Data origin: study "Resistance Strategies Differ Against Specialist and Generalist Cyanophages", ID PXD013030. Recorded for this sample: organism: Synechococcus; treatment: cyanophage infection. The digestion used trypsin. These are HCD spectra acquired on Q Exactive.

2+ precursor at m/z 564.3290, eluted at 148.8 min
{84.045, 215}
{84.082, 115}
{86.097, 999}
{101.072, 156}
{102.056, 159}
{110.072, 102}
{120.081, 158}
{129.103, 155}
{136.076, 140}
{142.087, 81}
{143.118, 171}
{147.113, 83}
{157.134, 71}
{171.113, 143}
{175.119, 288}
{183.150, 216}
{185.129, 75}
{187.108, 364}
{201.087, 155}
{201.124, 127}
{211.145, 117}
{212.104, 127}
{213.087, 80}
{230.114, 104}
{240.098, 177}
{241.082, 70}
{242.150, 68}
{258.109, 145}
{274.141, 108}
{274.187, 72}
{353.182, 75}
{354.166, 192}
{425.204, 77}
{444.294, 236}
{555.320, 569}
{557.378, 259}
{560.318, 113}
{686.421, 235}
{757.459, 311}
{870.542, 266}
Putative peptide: QELAELGIVR
Posterior probability: 0.99
Theoretical neutral mass: 1126.6346 Da | Error: +7.8 ppm | Bond coverage: 7 of 9 | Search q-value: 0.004 | Residues whose order the peaks leave open: Q1-E2, G7-I8
Fragment ions: 175.119 y1+; 274.187 y2+; 444.294 y4+; 557.378 y5+; 686.421 y6+; 757.459 y7+; 870.542 y8+; 258.109 b2+; 240.098 b2-H2O+; 241.082 b2-NH3+; 353.182 b3-H2O+; 354.166 b3-NH3+; 425.204 b4-NH3+; 101.072 a1+; 230.114 a2+; 555.320 prec-H2O++; 143.118 internal LG-CO; 157.134 internal LA-CO; 171.113 internal LG; 185.129 internal LA; 201.087 internal AE; 84.045 Imm-E-H2O; 86.097 Imm-L/I; 102.056 Imm-E